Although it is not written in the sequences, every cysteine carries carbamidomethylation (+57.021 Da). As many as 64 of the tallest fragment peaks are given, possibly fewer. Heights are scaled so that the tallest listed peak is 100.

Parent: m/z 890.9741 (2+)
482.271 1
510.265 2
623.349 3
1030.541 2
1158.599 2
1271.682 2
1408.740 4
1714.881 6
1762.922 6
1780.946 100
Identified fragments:
- 1030.541: y9
- 1158.599: y10 +Q
- 1271.682: y11 +L
- 1408.740: y12 +H
- 510.265: b5
- 623.349: b6 +L
- 482.271: a5
- 1780.946: parent
Possible identities:
- ASTLHLQTGNLLNWGR, probability 0.90
Mods: none
Elemental formula: C78H125N25O23
Mass error: -2.5 ppm
Intensity explained: 91%
Cleavages seen: 4 of 15
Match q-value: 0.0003
Source protein: Glutamate--cysteine ligase regulatory subunit (Gclm, O09172)
Position in protein: 15-30
Species: Mus musculus
Precursor neutral mass: 1779.934 Da
Residues the ladder does not order: A1-L4, T8-R16

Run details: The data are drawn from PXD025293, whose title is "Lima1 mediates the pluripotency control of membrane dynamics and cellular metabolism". Sample source (organism): Mus musculus. Sample conditions: treatment: proximity-dependent biotinylation of Lima1 interactors; extract: anti-biotin antibody enrichment of biotinylated peptides. Cleavage enzyme: trypsin. The instrument in this experiment was timsTOF Pro. Processing: isotope clusters collapsed and converted to charge 1; other peaks left as measured.